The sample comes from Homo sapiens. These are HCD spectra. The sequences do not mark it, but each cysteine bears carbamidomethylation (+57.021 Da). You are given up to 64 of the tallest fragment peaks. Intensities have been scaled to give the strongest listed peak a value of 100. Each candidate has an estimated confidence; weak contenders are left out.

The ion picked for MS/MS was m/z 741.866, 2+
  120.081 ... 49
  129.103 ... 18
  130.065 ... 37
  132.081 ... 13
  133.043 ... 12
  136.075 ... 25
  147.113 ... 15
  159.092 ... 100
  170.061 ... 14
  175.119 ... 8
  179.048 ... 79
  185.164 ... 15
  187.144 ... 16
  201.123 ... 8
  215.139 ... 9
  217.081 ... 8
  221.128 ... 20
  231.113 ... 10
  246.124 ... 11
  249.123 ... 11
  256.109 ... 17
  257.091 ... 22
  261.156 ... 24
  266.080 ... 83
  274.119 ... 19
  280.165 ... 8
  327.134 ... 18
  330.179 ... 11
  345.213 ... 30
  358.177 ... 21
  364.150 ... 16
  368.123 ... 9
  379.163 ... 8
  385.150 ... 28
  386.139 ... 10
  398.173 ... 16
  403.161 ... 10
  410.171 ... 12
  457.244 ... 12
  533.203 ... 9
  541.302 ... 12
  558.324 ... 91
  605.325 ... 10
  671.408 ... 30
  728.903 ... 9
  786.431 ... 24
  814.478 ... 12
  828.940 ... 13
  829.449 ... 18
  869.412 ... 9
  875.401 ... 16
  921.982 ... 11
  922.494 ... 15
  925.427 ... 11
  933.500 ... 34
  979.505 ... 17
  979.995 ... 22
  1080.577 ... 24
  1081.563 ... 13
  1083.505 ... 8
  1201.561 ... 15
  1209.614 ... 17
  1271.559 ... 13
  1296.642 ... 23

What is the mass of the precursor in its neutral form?
(m/z − 1.00728) × 2 = 1481.717 Da.

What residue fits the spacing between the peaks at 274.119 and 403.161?
Subtraction gives 129.042, which matches the residue mass of glutamate (E) (129.043).

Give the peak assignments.
147.113  y1
261.156  y2
558.324  y5
671.408  y6
786.431  y7
933.500  y8
1080.577  y9
1209.614  y10
1296.642  y11
274.119  b2
403.161  b3
129.103  y1-H2O
541.302  y5-NH3
256.109  b2-H2O
385.150  b3-H2O
246.124  a2
201.123  int SL
217.081  int SE
364.150  int SEF
410.171  int FFD
120.081  F immonium
159.092  W immonium

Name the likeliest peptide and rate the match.
WSEFFDLPSLNK
Posterior probability: 0.99
Alternative assignments: none found

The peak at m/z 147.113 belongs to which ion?
The ion y1 accounts for m/z 147.113: the last residue (K), charge 1+.

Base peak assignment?
m/z 159.092 is labelled W immonium, which refers to the immonium ion of tryptophan.